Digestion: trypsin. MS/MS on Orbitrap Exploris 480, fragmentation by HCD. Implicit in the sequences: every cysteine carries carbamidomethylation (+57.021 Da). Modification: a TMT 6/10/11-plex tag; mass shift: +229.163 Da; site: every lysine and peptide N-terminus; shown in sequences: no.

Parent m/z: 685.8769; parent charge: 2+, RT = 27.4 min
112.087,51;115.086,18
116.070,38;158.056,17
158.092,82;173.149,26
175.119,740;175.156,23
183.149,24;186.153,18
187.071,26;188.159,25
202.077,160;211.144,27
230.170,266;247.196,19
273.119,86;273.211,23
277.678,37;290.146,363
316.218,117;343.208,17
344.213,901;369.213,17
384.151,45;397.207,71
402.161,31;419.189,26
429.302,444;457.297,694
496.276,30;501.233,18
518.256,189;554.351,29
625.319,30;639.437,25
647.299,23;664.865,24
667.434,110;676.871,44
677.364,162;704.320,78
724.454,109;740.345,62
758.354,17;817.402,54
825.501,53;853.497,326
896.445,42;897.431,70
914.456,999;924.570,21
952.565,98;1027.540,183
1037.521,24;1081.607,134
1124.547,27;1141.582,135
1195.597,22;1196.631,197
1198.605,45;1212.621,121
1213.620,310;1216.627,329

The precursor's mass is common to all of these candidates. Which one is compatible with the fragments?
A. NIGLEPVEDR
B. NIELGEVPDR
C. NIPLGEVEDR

C
Matched b and y ions stand at 12 for A, 8 for B and 18 for C.

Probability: 0.99
Peak assignments: 112.09 is immonium R-NH3, 158.09 is y1-NH3+, 175.12 is y1+, 183.15 is int(IP-CO), 187.07 is int(GE), 211.14 is int(IP), 230.17 is cleaved tag, 273.12 is y2-NH3+, 290.15 is y2+, 316.22 is a1+, 344.21 is b1+, 397.21 is int(PLGE), 402.16 is y3-NH3+, 419.19 is y3+, 429.30 is a2+, 457.30 is b2+, 496.28 is int(PLGEV), 501.23 is y4-NH3+, 518.26 is y4+, 554.35 is b3+, 625.32 is int(PLGEVE), 639.44 is a4+, 647.30 is y5+, 667.43 is b4+, 676.87 is precursor-H2O++, 677.36 is precursor-NH3++, 704.32 is y6+, 724.45 is b5+, 817.40 is y7+, 825.50 is a6+, 853.50 is b6+, 896.45 is y8-H2O+, 897.43 is y8-NH3+, 914.46 is y8+, 924.57 is a7+, 952.57 is b7+, 1027.54 is y9+, 1081.61 is b8+, 1196.63 is b9+